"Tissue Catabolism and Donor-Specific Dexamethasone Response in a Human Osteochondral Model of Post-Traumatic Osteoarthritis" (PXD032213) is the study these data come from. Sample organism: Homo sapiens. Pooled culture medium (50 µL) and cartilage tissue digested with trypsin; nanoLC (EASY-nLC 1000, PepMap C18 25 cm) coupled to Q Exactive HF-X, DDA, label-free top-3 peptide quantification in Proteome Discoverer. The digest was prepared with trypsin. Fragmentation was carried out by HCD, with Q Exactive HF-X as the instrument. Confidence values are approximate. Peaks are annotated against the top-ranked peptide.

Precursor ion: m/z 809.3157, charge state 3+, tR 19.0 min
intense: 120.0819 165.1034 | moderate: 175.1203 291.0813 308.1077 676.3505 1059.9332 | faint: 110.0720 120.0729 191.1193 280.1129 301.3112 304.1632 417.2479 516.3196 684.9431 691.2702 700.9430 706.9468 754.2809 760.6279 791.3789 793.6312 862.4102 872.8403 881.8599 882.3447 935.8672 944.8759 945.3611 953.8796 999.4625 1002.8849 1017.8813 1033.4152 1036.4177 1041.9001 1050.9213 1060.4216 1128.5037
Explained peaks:
mz,ion
110.0720,immonium H
120.0819,immonium F
175.1203,y1+
280.1129,a2+
304.1632,y2+
308.1077,b2+
417.2479,y3+
516.3196,y4+
676.3505,y5+
706.9468,y18+++
791.3789,y6+
862.4102,y7+
872.8403,y14-H2O++
881.8599,y14++
944.8759,y16-H2O++
945.3611,y16-NH3++
953.8796,y16++
999.4625,y8+
1002.8849,y17-NH3++
1050.9213,y18-H2O++
1059.9332,y18++
1128.5037,y9+
Suggested sequence: FC[Carbamidomethyl]PDGSPSEC[Carbamidomethyl]HEHADC[Carbamidomethyl]VLER and an aluminium ion in place of three protons (+23.958 Da), position not fixed by the fragments (confidence 90%)
Protein match: Cartilage oligomeric matrix protein (COMP, P49747)
Protein positions: 228-247